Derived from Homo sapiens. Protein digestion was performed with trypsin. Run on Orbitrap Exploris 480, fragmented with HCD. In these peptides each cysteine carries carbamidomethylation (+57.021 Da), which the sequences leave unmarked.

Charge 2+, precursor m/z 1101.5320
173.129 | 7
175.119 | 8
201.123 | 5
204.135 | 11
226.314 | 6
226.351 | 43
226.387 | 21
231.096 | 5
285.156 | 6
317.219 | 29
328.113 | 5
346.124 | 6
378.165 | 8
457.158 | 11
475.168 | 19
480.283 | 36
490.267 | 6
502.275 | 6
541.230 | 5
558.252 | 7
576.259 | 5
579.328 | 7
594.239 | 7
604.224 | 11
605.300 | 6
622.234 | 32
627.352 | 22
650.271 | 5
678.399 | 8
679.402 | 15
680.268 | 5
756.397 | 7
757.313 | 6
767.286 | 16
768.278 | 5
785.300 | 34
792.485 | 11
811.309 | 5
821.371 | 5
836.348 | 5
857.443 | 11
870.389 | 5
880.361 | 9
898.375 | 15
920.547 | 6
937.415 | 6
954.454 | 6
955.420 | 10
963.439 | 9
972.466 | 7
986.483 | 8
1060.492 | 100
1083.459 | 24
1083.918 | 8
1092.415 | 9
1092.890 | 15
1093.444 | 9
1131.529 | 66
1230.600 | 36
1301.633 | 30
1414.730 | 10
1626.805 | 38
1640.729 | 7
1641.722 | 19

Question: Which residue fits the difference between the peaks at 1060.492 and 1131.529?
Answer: With a residue mass of 71.037, alanine (A) matches the gap of 71.037.

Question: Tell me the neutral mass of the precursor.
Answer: Multiplying (m/z − 1.00728) by 2 gives a neutral mass of 2201.049 Da.

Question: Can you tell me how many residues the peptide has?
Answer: The peptide has 22 residues.

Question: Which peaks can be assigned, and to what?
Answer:
a2 173.129
y1 175.119
b2 201.123
y4 490.267
b6-H2O 558.252
b6 576.259
b10-H2O 954.454
y9 963.439
b10 972.466
y10 1060.492
y11 1131.529
y12 1230.600
y13 1301.633
y14 1414.730
y16 1626.805

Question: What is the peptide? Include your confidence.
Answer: SISSSNPDLAVAPGSVDDEVSR
How sure: confident

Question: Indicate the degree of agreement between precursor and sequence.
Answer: The theoretical value, m/z 1101.5297, yields a relative error of +2.1 ppm.

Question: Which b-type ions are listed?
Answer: b2, b6 and b10.

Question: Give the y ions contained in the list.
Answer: y1, y4, y9, y10, y11, y12, y13, y14 and y16.

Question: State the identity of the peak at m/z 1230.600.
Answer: m/z 1230.600 is assigned as y12, that is, the last 12 residues (VAPGSVDDEVSR), charge 1+.